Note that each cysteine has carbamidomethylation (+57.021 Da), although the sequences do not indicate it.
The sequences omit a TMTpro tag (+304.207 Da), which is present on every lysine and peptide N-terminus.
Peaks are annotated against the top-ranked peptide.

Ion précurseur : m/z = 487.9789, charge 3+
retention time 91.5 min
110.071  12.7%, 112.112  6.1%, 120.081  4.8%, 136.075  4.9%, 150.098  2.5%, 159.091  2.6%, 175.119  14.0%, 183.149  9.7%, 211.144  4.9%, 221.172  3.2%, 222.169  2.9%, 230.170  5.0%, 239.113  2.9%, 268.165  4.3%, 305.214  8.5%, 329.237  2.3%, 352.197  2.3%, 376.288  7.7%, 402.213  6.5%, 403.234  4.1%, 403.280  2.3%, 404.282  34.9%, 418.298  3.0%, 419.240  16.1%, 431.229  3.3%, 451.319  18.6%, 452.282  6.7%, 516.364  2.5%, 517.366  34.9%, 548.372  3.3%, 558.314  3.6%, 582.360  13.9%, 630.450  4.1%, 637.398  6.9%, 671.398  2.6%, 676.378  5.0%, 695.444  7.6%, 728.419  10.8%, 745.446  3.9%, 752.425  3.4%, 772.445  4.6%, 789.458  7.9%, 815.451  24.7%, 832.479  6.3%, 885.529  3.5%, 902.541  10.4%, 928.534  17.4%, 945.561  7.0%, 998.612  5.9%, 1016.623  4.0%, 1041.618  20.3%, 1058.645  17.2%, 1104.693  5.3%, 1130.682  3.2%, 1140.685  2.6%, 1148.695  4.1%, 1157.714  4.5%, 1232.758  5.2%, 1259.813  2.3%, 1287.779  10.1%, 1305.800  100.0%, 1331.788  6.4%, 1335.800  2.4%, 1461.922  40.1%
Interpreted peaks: 1461.922 (prec), 517.366 (b2), 404.282 (b1), 815.451 (y7-NH3), 1041.618 (y9-NH3), 928.534 (y8-NH3), 1058.645 (y9), 419.240 (y3), 175.119 (y1), 728.419 (y6-NH3), 305.214 (tag ion), 376.288 (a1), 945.561 (y8), 402.213 (y3-NH3), 832.479 (y7), 120.081 (F immonium), 630.450 (b3), 745.446 (y6), 558.314 (y4-NH3), 671.398 (y5-NH3)
Candidate: VILSGLRPFR (99%)
Modified residues: only the fixed ones; Formula: C62[13C]7H117N17[15N]2O15; Calculated monoisotopic mass: 1460.9152 Da; Intensity explained: 46%; Protein match: Chondroitin sulfate synthase 3 (Chsy3, Q5DTK1); Species: Mus musculus; Order taken from the database: G5-R7, P8-F9

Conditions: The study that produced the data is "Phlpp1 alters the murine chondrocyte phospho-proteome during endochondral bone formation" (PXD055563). The sample comes from Mus musculus. Sample conditions: material: chondrocytes; extract: total protein (unenriched); fraction: 03. The proteins had been digested by trypsin. Spectrometer: Orbitrap Fusion Lumos.